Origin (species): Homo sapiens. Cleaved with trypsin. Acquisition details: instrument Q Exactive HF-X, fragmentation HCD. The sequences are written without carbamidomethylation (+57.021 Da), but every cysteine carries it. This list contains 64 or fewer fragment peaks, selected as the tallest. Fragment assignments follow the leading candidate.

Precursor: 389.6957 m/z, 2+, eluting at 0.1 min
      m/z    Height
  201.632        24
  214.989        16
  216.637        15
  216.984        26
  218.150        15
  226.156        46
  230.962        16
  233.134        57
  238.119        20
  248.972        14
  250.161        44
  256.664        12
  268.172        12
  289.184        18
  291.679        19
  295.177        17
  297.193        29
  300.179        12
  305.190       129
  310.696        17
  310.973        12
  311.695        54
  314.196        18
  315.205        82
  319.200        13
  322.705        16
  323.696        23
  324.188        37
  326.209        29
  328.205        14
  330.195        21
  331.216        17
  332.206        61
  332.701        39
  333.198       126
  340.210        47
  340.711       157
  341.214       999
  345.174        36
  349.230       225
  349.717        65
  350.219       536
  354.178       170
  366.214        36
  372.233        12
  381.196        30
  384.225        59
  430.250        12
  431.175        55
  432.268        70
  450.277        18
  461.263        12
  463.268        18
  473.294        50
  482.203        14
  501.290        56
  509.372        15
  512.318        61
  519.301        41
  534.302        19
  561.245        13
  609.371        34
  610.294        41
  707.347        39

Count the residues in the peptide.
Residue count: 7.

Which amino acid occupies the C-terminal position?
The residue is lysine (K).

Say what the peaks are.
218.150  y2+
315.205  y3+
482.203  y4+
610.294  y5+
707.347  y6+
354.178  y6++
297.193  b3+
561.245  b5+
384.225  y4-H3PO4+
512.318  y5-H3PO4+
256.664  y5-H3PO4++
609.371  y6-H3PO4+
305.190  y6-H3PO4++
345.174  y6-H2O++
366.214  b4-H3PO4+
463.268  b5-H3PO4+
534.302  b6-H3PO4+
340.711  p-H3PO4++

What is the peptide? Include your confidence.
* APKS[Phospho]PAK [almost certain, 99%]

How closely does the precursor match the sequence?
The expected m/z is 389.6966, making the error -2.3 ppm.